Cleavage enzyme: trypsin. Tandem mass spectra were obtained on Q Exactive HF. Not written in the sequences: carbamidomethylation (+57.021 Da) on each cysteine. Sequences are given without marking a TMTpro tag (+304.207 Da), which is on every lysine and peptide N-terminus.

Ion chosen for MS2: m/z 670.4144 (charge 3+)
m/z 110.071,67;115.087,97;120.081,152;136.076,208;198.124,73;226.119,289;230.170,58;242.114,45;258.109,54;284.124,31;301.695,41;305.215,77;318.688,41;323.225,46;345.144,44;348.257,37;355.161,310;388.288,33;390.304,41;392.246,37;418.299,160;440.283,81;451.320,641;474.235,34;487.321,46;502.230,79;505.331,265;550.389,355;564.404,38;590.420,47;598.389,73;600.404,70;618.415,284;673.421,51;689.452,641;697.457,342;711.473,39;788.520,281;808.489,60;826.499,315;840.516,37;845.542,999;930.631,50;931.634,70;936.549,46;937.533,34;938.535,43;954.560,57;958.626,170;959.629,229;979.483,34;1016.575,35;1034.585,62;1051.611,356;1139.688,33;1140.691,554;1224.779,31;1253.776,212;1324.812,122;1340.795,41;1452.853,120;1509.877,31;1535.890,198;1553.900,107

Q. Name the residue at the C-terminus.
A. K (lysine).

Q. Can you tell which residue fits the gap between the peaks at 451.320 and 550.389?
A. Taking the difference yields 99.069, in agreement with valine (V), residue mass 99.068.

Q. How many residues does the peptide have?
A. A total of 13 residues.

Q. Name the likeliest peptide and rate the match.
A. ISIAVGLPQEFVK
Conf.: near certain
Lower-ranked matches: none close

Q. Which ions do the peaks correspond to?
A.
* 120.081 = imm F
* 198.124 = int. PQ-CO
* 226.119 = int. PQ
* 258.109 = int. QE
* 305.215 = tag ion
* 355.161 = int. PQE
* 390.304 = a1
* 418.299 = b1
* 451.320 = y1
* 487.321 = b2-H2O
* 502.230 = int. PQEF
* 505.331 = b2
* 550.389 = y2
* 590.420 = a3
* 600.404 = b3-H2O
* 618.415 = b3
* 689.452 = b4
* 697.457 = y3
* 788.520 = b5
* 808.489 = y4-H2O
* 826.499 = y4
* 845.542 = b6
* 930.631 = a7
* 936.549 = y5-H2O
* 937.533 = y5-NH3
* 954.560 = y5
* 958.626 = b7
* 1034.585 = y6-NH3
* 1051.611 = y6